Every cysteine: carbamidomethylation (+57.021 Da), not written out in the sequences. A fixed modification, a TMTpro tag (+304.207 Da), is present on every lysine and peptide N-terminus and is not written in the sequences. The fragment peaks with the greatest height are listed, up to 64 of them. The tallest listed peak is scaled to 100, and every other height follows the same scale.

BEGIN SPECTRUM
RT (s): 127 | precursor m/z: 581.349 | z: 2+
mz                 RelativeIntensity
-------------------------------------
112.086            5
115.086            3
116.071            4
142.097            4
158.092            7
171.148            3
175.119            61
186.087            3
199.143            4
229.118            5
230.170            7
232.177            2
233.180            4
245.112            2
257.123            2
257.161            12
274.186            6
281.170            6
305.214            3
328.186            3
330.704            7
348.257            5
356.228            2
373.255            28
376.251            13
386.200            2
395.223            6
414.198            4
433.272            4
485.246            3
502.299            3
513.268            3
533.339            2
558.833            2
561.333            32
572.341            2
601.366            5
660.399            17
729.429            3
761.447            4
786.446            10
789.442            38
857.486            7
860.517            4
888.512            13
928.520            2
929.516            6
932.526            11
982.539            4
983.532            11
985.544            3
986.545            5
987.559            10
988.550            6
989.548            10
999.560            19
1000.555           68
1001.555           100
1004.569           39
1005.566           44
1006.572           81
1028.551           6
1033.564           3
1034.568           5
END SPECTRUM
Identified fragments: y1 at 175.12; y2 at 274.19; y3 at 373.26; y4 at 502.30; y5 at 601.37; y6 at 729.43; y7 at 786.45; b1 at 376.25; b2 at 433.27; b3 at 561.33; b4 at 660.40; b5 at 789.44; b6 at 888.51; y1-NH3 at 158.09; y2-NH3 at 257.16; y3-NH3 at 356.23; a1 at 348.26; a3 at 533.34; a5 at 761.45; a6 at 860.52; p-H2O++ at 572.34; int. VEV at 328.19; int. GQVE at 414.20; imm(R-NH3) at 112.09; tag ion at 305.21
Best match: AGQVEVVR
Chance of being right: 0.99
Alternative assignments: none
PTMs: only the fixed ones | Elemental formula: C44[13C]7H89N13[15N]2O15 | Theoretical neutral mass: 1160.6838 Da | Explained intensity: 36% | Bond coverage: 7 of 7

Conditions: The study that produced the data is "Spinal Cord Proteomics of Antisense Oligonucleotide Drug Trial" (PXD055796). The sample was prepared from Homo sapiens. Recorded for this sample: run type: fraction series; material: spinal cord tissue; extract: high-pH reversed-phase peptide fraction; fraction: 58. The proteins underwent trypsin digestion. For these measurements the instrument was Orbitrap Astral and fragmentation was done by HCD.